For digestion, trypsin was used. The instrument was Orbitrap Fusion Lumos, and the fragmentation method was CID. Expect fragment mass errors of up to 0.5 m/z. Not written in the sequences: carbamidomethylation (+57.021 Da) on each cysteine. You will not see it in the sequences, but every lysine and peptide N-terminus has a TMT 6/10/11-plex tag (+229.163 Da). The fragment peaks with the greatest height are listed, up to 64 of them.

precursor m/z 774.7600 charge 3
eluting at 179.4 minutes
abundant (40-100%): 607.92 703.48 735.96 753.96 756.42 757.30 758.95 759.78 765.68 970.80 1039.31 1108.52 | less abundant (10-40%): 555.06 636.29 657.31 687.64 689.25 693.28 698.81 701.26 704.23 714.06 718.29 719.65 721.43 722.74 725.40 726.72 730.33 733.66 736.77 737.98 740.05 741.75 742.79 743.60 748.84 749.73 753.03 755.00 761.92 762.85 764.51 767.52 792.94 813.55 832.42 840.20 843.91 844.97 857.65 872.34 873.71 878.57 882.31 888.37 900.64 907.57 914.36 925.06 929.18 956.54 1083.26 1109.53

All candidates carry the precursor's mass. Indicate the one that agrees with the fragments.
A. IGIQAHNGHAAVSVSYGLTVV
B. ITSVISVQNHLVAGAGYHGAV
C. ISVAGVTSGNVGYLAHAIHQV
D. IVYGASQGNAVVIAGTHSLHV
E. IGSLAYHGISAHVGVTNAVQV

The answer is C, ISVAGVTSGNVGYLAHAIHQV.

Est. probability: 99%
Fragment ions:
b20+++	735.96
b18++	970.80
b11++	607.92
b19++	1039.31
y7-H2O	757.30
b6	756.42
y10	1108.52
b19+++	693.28
b17++	914.36
b16++	878.57
y8	888.37
y6	704.23
y14++	733.66
y10 13C	1109.53
b12++	636.29
b5	657.31
y10++	555.06